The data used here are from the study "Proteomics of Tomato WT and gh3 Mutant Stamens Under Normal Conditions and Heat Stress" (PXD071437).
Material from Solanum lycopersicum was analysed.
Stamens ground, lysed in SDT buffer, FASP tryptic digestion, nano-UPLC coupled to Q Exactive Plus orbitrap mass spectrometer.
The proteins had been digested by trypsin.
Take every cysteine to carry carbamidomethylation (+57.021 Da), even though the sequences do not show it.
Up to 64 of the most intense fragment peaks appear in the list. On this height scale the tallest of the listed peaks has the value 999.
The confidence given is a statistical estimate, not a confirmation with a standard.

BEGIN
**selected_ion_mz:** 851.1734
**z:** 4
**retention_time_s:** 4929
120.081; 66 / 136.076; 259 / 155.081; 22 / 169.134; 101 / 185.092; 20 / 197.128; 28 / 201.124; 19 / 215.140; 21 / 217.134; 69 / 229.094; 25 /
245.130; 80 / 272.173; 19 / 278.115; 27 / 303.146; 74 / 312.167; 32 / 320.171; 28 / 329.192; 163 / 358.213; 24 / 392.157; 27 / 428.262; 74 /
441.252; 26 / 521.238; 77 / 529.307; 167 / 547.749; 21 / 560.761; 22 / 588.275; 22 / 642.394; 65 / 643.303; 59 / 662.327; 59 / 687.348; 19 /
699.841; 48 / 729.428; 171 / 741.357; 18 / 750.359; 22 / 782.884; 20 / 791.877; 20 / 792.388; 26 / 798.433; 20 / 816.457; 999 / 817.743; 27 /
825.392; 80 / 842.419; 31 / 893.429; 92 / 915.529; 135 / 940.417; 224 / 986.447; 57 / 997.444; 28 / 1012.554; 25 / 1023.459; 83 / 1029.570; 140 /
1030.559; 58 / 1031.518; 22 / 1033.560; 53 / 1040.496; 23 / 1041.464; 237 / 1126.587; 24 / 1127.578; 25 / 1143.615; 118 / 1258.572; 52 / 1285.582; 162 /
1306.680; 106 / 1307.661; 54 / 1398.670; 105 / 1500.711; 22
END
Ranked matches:
1) YRPSSAYDTPFLTTNAGGPVYNNVSSLTVGPR, 99%
Modifications: none; Elemental formula: C151H229N41O49; Bond coverage: 20 of 31; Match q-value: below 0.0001; Order not shown by the fragments: Y1-R2, P3-A6, P10-F11, T14-A16, G17-V20, P31-R32
Assigned peaks:
272.173 → y2+ +PR
329.192 → y3+ +G
428.262 → y4+ +V
529.307 → y5+ +T
642.394 → y6+ +L
729.428 → y7+ +S
816.457 → y8+ +S
915.529 → y9+ +V
1029.570 → y10+ +N
1143.615 → y11+ +N
1306.680 → y12+ +Y
320.171 → b2+ +YR
662.327 → b6+
825.392 → b7+ +Y
940.417 → b8+ +D
1041.464 → b9+ +T
521.238 → b9++
1285.582 → b11+ +PF
643.303 → b11++
1398.670 → b12+ +L
699.841 → b12++
750.359 → b13++ +T
893.429 → b16++ +TNA
312.167 → y3-NH3+
1012.554 → y10-NH3+
1126.587 → y11-NH3+
303.146 → b2-NH3+
1023.459 → b9-H2O+
560.761 → b10-H2O++
741.357 → b13-H2O++
791.877 → b14-H2O++
155.081 → internal GP
169.134 → internal PV-CO
185.092 → internal PS
197.128 → internal PV
201.124 → internal SL
215.140 → internal LT
217.134 → internal PF-CO
229.094 → internal NN
245.130 → internal PF
278.115 → internal YN
358.213 → internal PFL
392.157 → internal YNN
588.275 → internal PVYNN
687.348 → internal PVYNNV
120.081 → imm(F)
136.076 → imm(Y)